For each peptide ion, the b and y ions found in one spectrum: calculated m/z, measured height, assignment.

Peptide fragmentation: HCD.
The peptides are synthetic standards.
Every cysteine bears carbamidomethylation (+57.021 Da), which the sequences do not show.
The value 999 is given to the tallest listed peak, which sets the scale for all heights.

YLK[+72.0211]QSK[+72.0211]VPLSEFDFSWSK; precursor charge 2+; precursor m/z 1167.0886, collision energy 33
147.11 239 y(1)
234.14 188 y(2)
277.15 260 b(2)
420.22 223 y(3)
477.27 970 b(3)
507.26 356 y(4)
605.33 207 b(4)
654.32 408 y(5)
769.35 152 y(6)
916.42 174 y(7)
1132.49 158 y(9)
1342.63 999 y(11)
1441.70 124 y(12)

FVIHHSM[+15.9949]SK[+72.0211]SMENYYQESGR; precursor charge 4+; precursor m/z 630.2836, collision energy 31
175.12 999 y(1)
212.12 84 b(5)³⁺
232.14 228 y(2)
247.14 215 b(2)
288.64 11 y(5)²⁺
319.17 407 y(3)
360.23 86 b(3)
414.87 34 b(10)³⁺
448.22 639 y(4)
497.29 19 b(4)
501.56 46 b(12)³⁺
508.73 37 y(8)²⁺
576.27 967 y(5)
578.28 219 b(9)²⁺
593.93 16 b(14)³⁺
621.80 535 b(10)²⁺
634.35 65 b(5)
687.32 107 b(11)²⁺
721.38 51 b(6)
739.34 565 y(6)
751.84 238 b(12)²⁺
808.86 426 b(13)²⁺
868.41 24 b(7)
890.40 187 b(14)²⁺
902.40 110 y(7)
1155.56 98 b(9)
1242.59 48 b(10)
1502.68 32 b(12)

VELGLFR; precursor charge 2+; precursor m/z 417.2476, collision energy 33
175.12 441 y(1)
229.12 384 b(2)
322.19 110 y(2)
435.27 71 y(3)
492.29 560 y(4)
605.38 999 y(5)
734.42 393 y(6)

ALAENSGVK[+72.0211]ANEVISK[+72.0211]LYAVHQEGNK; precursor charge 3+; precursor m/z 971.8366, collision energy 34
147.11 99 y(1)
185.13 999 b(2)
256.17 430 b(3)
261.16 73 y(2)
318.18 204 y(3)
356.67 26 y(6)²⁺
385.21 121 b(4)
441.73 49 y(8)²⁺
447.22 197 y(4)
499.25 42 b(5)
523.26 89 y(9)²⁺
575.28 257 y(5)
579.80 63 y(10)²⁺
586.28 63 b(6)
628.81 46 b(12)²⁺
679.86 34 y(11)²⁺
712.34 979 y(6)
723.37 69 y(12)²⁺
742.37 53 b(8)
779.91 37 y(13)²⁺
811.41 412 y(7)
829.45 60 y(14)²⁺
882.44 596 y(8)
893.97 32 y(15)²⁺
942.49 60 b(9)
950.99 80 y(16)²⁺
986.51 184 y(17)²⁺
1045.51 726 y(9)
1086.57 217 y(18)²⁺
1158.59 541 y(10)
1164.61 63 y(20)²⁺
1208.13 67 y(21)²⁺
1256.61 71 b(12)
1265.15 37 y(22)²⁺
1298.67 29 b(23)²⁺
1355.68 37 b(13)
1358.71 257 y(11)
1445.74 765 y(12)
1558.82 428 y(13)
1657.89 166 y(14)
1786.93 69 y(15)
1900.98 81 y(16)
1972.01 72 y(17)

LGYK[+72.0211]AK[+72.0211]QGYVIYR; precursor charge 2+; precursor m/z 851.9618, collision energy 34
171.11 44 b(2)
175.12 196 y(1)
334.18 120 b(3)
338.18 184 y(2)
451.27 205 y(3)
534.29 95 b(4)
550.33 88 y(4)
605.33 56 b(5)
713.40 77 y(5)
770.42 464 y(6)
805.45 27 b(6)
898.48 510 y(7)
933.50 33 b(7)
1098.59 567 y(8)
1169.63 999 y(9)
1369.75 201 y(10)
1532.81 18 y(11)
1589.83 32 y(12)

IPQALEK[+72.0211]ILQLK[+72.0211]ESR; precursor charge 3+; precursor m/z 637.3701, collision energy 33
175.12 186 y(1)
211.14 123 b(2)
262.15 334 y(2)
339.20 45 b(3)
352.70 55 y(5)²⁺
391.19 182 y(3)
410.24 251 b(4)
426.74 229 b(7)²⁺
523.32 106 b(5)
591.31 715 y(4)
652.37 297 b(6)
704.39 890 y(5)
832.45 999 y(6)
852.48 761 b(7)
945.54 680 y(7)
965.57 472 b(8)
1058.62 130 y(8)
1078.65 50 b(9)
1206.71 56 b(10)

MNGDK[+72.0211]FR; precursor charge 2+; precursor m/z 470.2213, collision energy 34
175.12 344 y(1)
246.09 103 b(2)
319.17 16 y(4)²⁺
322.19 233 y(2)
522.30 614 y(3)
637.33 156 y(4)
694.35 961 y(5)
808.39 999 y(6)

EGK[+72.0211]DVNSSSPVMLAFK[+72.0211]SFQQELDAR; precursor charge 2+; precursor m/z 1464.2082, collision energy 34
246.16 999 y(2)
387.19 522 b(3)
502.21 435 b(4)
1006.50 623 y(8)
1093.53 862 y(9)
1293.64 753 y(10)
1440.71 495 y(11)
1511.75 691 y(12)
1624.83 532 y(13)